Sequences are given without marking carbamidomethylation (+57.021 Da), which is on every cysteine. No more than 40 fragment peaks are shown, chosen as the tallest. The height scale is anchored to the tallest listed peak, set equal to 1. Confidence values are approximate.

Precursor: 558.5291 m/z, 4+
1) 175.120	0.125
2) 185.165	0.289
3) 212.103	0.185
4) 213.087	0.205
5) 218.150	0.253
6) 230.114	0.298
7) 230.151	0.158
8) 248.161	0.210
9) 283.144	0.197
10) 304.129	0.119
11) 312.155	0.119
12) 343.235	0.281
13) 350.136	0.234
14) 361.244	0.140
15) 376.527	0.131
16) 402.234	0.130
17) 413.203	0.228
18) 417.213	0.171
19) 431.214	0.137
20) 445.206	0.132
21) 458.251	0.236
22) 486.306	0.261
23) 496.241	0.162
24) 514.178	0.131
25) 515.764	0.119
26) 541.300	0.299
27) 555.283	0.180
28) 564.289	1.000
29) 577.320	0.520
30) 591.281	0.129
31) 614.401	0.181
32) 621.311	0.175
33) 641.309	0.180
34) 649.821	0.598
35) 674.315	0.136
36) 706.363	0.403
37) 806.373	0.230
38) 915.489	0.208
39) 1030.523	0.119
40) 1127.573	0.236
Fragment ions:
internal NP: 212.10
internal PD: 213.09
internal QT: 230.11
b3: 350.14
y10+++: 376.53
b4-H2O: 445.21
y8++: 458.25
y4: 486.31
internal PDGED: 514.18
y9++: 515.76
y10-H2O++: 555.28
y10++: 564.29
b5: 591.28
y5: 614.40
y11++: 621.31
y12-NH3++: 641.31
y12++: 649.82
b6-H2O: 674.32
y13++: 706.36
y8: 915.49
y9: 1030.52
y10: 1127.57
Match: EGYLQTQIGNPDGEDKPNKK
Match confidence: high, 99%
Close rivals: nothing close
Formula: C95H151N27O35; Calculated mass: 2230.0866 Da; Mass error: +0.3 ppm; Matched intensity: 59%; From protein: fructose-bisphosphate aldolase (Esi_0138_0072, D7FJY2); Position in protein: 265-284; Species: Ectocarpus siliculosus; Measured neutral mass: 2230.087 Da; Residues the ladder does not order: E1-Y3, L4-Q5, T6-Q7, G13-D15, P17-K20

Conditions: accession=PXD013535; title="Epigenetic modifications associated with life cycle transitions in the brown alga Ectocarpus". The origin of the sample is Ectocarpus siliculosus. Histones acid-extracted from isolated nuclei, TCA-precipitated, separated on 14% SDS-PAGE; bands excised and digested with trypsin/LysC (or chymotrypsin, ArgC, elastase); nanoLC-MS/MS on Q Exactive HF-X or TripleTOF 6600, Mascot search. Sample details: strain: Ec32; material: histones from isolated nuclei; extract: acid-extracted histones, SDS-PAGE gel band, protease digest. enzyme=trypsin. Mass spectrometer Q Exactive HF-X, fragmentation HCD.